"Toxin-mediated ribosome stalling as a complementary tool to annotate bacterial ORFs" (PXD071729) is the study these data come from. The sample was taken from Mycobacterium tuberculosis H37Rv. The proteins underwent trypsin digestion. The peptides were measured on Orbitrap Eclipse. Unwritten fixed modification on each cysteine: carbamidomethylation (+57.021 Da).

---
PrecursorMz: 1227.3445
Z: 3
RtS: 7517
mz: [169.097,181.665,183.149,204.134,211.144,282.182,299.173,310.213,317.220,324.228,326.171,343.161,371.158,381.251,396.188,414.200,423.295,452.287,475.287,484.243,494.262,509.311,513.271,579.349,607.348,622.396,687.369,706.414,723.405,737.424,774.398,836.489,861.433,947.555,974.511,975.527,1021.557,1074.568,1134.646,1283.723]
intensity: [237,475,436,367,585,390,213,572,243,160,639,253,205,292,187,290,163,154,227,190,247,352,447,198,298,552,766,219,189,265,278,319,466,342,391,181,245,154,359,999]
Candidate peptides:
1. AVGADVPLLGQIPLDPALVAAGDSGVPLVLSSPDSAIGK (fairly confident, 90%)
Modified residues: none | Mass error: +0.9 ppm | Matched intensity: 86% | Organism: Mycobacterium tuberculosis | Precursor neutral mass: 3679.012 Da | Stretches of unproven order: A1-A4, P7-L8, G10-Q11, P13-V26, P27-V29, P33-D34, S35-A36, G38-K39
Peak identities:
y2	204.134
y3	317.220
y5	475.287
y7	687.369
y8	774.398
y9	861.433
y10	974.511
y13	1283.723
b4	299.173
b5	414.200
b6	513.271
b8	723.405
b9	836.489
b11	1021.557
b12	1134.646
b5-H2O	396.188
PA internal	169.097
PL-CO internal	183.149
PL internal	211.144
PAL internal	282.182
VPL internal	310.213
PLL internal	324.228
PLD internal	326.171
VGAD internal	343.161
PDSA internal	371.158
PLLG internal	381.251
VPLL internal	423.295
QIPL internal	452.287
PDSAI internal	484.243
PLDPA internal	494.262
PLLGQ internal	509.311
PLDPAL internal	607.348
PLLGQI internal	622.396